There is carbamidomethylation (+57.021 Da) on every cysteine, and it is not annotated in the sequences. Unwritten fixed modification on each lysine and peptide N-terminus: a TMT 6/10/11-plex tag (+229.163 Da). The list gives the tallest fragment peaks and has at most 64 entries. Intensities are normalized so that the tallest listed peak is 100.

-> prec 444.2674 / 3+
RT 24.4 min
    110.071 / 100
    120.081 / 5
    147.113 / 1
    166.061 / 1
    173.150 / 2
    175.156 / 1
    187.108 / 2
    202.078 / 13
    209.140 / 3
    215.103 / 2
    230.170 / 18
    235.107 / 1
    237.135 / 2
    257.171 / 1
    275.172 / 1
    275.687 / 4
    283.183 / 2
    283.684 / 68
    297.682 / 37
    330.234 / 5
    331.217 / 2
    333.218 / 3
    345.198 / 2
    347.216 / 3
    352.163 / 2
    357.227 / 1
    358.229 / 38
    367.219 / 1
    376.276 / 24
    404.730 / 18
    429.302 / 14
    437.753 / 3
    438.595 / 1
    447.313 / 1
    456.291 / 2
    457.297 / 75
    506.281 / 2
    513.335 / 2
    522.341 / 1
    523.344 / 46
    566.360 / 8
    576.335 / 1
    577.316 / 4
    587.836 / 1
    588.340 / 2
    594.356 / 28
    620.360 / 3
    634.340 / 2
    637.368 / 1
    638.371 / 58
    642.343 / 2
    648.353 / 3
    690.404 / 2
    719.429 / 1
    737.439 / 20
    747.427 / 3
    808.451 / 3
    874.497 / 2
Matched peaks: 110.071 H immonium, 120.081 F immonium, 187.108 internal-VD-CO, 209.140 internal-VH-CO, 215.103 internal-VD, 230.170 cleaved tag, 237.135 internal-VH, 297.682 b3++, 330.234 a1, 347.216 b4++, 352.163 internal-HVD, 358.229 b1, 376.276 y1, 404.730 b5++, 429.302 a2, 437.753 y5++, 438.595 p-NH3+++, 457.297 b2, 523.344 y2, 566.360 a3, 594.356 b3, 620.360 y3-H2O, 638.371 y3, 719.429 y4-H2O, 737.439 y4, 808.451 b5, 874.497 y5
Rank 1: QVHVDFK (prob. 0.99)
Elemental formula: C56[13C]8H101N13[15N]2O15; Error: -0.5 ppm; Intensity explained: 79%; Order taken from the database: none

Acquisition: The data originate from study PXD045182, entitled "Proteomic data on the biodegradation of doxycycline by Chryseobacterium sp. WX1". The sample was prepared from Chryseobacterium sp. P567. Experimental condition: strain: WX1; material: cells; time: 24 h; medium: doxycycline degradation medium. Digestion protease: trypsin. Acquisition details: instrument Orbitrap Exploris 480, fragmentation HCD.